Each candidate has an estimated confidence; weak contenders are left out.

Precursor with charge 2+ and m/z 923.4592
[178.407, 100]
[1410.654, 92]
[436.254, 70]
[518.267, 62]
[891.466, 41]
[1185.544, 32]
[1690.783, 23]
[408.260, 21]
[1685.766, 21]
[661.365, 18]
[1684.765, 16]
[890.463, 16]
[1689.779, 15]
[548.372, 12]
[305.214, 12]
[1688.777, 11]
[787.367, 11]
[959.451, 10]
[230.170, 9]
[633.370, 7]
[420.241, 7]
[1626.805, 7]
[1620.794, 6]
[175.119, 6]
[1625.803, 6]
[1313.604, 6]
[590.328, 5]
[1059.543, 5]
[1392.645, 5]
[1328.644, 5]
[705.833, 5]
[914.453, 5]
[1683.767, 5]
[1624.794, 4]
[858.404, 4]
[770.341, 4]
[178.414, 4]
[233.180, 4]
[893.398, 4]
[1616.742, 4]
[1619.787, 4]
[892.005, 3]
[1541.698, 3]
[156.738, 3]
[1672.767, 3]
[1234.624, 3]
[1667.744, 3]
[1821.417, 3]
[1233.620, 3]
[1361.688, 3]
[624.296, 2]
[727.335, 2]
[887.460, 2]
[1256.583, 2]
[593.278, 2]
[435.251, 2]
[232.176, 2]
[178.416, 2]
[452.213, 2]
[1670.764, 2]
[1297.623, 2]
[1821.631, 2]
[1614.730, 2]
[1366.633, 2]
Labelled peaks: y1 175.119, y6 518.267, y9 787.367, y10 858.404, y11 959.451, y13 1185.544, y13^2 593.278, y14 1256.583, y15 1313.604, y16 1410.654, y16^2 705.833, b1 436.254, b3 590.328, b4 661.365, b6 887.460, b8 1059.543, b11 1328.644, y9-NH3 770.341, y16-H2O 1392.645, a1 408.260, a4 633.370, precursor-H2O^2 914.453, internal-PGAPE 452.213, whole tag 305.214
Best candidate: (+304.21)-MPGAPETAPGDGAGASR
Probability: 0.99
Modifications: a TMTpro tag on the N-terminus; Chemical formula: C70[13C]7H125N21[15N]2O27S; Precursor error: +1.5 ppm; Explained intensity: 52%; Cleavages seen: 9 of 16; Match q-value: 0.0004; Protein's organism: Homo sapiens; Order not shown by the fragments: P5-E6, P9-D11, G12-S16

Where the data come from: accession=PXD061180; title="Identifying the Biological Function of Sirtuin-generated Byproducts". The sample was prepared from Homo sapiens. Sample conditions: strain: HCT116; material: cell lysate; extract: soluble fraction after 48-58 °C heat gradient; multiplexed treatments: water control, O-acetyl-ADP-ribose, ADP-ribose, nicotinamide, NAD, AMP (1 mM each). Proteins were proteolysed with trypsin. Note that the data were acquired on Orbitrap Fusion Lumos with HCD fragmentation.